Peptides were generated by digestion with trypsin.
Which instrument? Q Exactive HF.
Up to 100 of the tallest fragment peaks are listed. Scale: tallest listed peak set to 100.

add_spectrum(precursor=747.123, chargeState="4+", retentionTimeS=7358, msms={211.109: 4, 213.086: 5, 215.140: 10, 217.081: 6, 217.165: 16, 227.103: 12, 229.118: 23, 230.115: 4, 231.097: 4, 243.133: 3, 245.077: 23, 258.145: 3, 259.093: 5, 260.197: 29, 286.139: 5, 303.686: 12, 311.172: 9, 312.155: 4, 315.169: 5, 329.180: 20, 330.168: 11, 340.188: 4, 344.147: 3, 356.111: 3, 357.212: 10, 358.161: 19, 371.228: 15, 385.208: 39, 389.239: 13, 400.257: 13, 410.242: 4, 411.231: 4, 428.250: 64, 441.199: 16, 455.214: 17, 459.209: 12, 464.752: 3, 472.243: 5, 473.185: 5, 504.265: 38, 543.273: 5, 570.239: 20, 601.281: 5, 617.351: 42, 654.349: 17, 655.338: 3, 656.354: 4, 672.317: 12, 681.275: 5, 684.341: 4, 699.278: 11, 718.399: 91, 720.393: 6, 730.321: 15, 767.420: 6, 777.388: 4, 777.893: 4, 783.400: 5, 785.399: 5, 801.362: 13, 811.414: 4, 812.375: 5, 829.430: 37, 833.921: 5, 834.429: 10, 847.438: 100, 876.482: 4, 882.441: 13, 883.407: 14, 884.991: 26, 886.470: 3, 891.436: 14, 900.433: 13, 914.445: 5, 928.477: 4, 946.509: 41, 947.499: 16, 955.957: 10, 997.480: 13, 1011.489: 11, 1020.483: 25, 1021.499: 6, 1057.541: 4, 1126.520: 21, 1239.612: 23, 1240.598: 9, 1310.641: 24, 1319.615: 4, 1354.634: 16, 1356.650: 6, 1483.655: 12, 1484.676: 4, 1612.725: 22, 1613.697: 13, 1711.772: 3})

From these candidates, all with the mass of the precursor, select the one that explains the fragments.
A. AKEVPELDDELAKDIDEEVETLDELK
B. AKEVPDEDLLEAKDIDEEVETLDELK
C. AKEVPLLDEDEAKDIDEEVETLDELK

Which one? A, AKEVPELDDELAKDIDEEVETLDELK. How many b and y ions does each candidate match? 22 for A, 18 for B and 17 for C.

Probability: 0.99
Labelled peaks:
847.438	y7
718.399	y6
428.250	b4
617.351	y5
946.509	y8
504.265	y4
829.430	y7-H2O
260.197	y2
1020.483	b18²⁺
1310.641	b12
1239.612	b11
229.118	int EV
245.077	int DE
1126.520	b10
329.180	b3
570.239	int PELDD
358.161	int ELD
455.214	int EVPE
654.349	b6
1354.634	b24-H2O²⁺
371.228	y3-H2O
891.436	b16²⁺
389.239	y3
997.480	b9
400.257	a4
882.441	b8
459.209	int EVET
227.103	int PE
1011.489	b18-H2O²⁺
699.278	int PELDDE
955.957	b17²⁺
215.140	int TL
357.212	int KEV
311.172	b3-H2O
217.081	int DE-CO
767.420	b7
213.086	int ET-H2O
473.185	int ELDD
833.921	b15²⁺
259.093	int EE
410.242	b4-H2O
777.893	b14²⁺+i
1319.615	y11
777.388	b14²⁺
211.109	int EV-H2O
340.188	int PEL
411.231	b4-NH3
1057.541	y9-H2O
231.097	int ET
312.155	b3-NH3
243.133	int EL
464.752	y8-H2O²⁺
344.147	int LDD
258.145	int KE